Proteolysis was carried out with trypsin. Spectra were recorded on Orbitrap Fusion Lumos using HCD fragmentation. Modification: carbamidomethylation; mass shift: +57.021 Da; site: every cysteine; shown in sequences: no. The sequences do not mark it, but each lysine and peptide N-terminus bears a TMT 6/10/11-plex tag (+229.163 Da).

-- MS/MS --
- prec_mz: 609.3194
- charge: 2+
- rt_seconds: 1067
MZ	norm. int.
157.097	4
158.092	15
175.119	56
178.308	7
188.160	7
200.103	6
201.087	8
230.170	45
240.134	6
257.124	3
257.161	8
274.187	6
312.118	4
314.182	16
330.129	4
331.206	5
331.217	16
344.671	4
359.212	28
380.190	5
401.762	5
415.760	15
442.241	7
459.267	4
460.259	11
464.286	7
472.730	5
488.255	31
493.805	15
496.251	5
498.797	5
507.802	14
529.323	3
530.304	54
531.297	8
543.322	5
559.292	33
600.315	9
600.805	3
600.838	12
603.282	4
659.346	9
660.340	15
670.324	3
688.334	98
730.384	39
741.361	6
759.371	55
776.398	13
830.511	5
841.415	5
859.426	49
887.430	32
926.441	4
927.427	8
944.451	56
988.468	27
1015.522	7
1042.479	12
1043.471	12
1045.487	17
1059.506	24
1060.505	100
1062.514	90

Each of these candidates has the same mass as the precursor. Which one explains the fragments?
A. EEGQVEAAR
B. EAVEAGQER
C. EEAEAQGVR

Select C (EEAEAQGVR).

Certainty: very high
Fragment matches:
175.12 → y1
274.19 → y2
331.21 → y3
459.27 → y4
530.30 → y5
659.35 → y6
730.38 → y7
859.43 → y8
359.21 → b1
488.26 → b2
559.29 → b3
688.33 → b4
759.37 → b5
887.43 → b6
944.45 → b7
158.09 → y1-NH3
257.16 → y2-NH3
314.18 → y3-NH3
442.24 → y4-NH3
841.42 → y8-H2O
670.32 → b4-H2O
741.36 → b5-H2O
926.44 → b7-H2O
927.43 → b7-NH3
331.22 → a1
460.26 → a2
531.30 → a3
660.34 → a4
600.32 → precursor-H2O++
600.81 → precursor-NH3++
157.10 → int GV
200.10 → int AQ
201.09 → int EA
257.12 → int AQG
312.12 → int EAE-H2O
330.13 → int EAE
230.17 → whole tag